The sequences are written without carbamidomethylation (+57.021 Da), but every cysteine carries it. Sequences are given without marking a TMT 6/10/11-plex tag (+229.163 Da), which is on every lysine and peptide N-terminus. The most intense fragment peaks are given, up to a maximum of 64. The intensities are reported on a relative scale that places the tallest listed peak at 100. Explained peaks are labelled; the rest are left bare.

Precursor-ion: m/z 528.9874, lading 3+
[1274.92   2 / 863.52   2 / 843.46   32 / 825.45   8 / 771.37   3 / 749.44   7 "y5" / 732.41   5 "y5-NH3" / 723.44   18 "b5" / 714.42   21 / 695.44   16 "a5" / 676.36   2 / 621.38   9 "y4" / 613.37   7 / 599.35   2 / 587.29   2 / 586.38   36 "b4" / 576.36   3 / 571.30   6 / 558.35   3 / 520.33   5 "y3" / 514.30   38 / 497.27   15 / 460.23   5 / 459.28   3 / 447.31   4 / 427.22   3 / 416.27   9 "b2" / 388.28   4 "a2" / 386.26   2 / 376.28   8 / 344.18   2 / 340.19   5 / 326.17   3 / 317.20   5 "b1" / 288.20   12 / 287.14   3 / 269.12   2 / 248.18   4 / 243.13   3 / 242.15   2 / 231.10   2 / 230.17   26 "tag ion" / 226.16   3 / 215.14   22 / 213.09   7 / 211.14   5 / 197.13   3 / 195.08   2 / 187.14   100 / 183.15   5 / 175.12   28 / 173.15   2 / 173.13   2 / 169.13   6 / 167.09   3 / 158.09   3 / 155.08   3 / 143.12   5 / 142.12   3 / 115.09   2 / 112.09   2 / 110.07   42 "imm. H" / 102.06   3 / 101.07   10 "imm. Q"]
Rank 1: SVIGHLQTKGS
Probability correct: 0.99
Elemental formula: C64[13C]8H123N17[15N]2O20; Cleavages seen: 7 of 10; Source protein: Isocitrate dehydrogenase [NAD] subunit beta, mitochondrial (IDH3B, O43837); Taxon: Homo sapiens; Residues whose order the peaks leave open: I3-G4, K9-S11

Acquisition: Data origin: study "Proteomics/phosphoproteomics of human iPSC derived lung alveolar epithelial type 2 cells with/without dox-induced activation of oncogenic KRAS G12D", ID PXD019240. Source organism: Homo sapiens. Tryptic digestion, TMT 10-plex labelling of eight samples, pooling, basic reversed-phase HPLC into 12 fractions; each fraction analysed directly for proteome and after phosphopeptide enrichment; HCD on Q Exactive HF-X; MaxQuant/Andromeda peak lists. Peptides were produced with trypsin as the protease. Run on Q Exactive HF-X. Processing: isotope clusters collapsed and converted to charge 1; other peaks left as measured.